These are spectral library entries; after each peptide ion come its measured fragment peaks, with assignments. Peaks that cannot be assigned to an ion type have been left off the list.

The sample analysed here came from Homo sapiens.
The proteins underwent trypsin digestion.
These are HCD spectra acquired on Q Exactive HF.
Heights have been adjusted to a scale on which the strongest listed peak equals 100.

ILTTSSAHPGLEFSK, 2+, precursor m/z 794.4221
110.072 / 53 "imm. H"
129.103 / 59 "y1-H2O"
130.087 / 28 "y1-NH3"
147.113 / 49 "y1"
199.181 / 100 "a2"
227.176 / 63 "b2"
234.145 / 43 "y2"
381.214 / 34 "y3"
681.341 / 54 "y13^2+"
914.474 / 29 "y8"
1072.543 / 29 "y10"
1159.577 / 39 "y11"
1260.625 / 32 "y12"
1361.673 / 55 "y13"
Confidence: 0.99